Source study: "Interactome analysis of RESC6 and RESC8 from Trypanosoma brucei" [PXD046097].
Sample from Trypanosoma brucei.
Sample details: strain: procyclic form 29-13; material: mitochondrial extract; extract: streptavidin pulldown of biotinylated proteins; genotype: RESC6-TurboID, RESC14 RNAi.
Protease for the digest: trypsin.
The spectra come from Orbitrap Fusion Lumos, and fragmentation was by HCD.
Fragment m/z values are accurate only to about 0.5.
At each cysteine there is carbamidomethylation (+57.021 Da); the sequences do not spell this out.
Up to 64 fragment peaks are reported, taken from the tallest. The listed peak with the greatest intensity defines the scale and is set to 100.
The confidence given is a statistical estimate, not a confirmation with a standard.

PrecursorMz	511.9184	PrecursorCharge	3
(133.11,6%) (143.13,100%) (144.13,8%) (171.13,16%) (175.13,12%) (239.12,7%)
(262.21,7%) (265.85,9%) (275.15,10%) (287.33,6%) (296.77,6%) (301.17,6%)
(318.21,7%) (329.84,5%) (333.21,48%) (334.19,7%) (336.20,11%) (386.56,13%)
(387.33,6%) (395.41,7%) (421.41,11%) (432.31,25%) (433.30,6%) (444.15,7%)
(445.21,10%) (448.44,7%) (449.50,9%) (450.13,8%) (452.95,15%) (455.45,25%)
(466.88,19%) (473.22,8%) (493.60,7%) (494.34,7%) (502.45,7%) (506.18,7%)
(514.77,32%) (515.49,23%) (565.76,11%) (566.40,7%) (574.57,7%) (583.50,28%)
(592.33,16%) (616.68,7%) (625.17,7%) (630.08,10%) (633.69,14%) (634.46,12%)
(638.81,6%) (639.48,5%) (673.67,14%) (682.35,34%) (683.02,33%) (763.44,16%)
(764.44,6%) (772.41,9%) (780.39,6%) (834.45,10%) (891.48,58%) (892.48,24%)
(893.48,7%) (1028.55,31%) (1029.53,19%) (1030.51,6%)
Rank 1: GLPTHHGAGNCVASR, 0.99
Chemical formula: C62H100N24O20S
Mass error: +4.4 ppm
Cleavages seen: 12 of 14
Source protein: Uncharacterized protein (Tb10.389.1160, Q388Z1)
Location: 304-318
Organism: Trypanosoma brucei
Residues whose order the peaks leave open: G1-L2, G9-N10
Matched peaks:
a2: 143.13
b2: 171.13
y1: 175.13
y2: 262.21
y5^2+: 296.77
y3: 333.21
b8^2+: 386.56
y4: 432.31
y4 isotope: 433.30
y13^3+: 455.45
y10^2+: 514.77
y11^2+: 583.50
y5: 592.33
y12^2+: 633.69
y13^2+: 682.35
y7: 763.44
y7 isotope: 764.44
y8: 834.45
y9: 891.48
y9 isotope: 892.48
y10: 1028.55
y10 isotope: 1029.53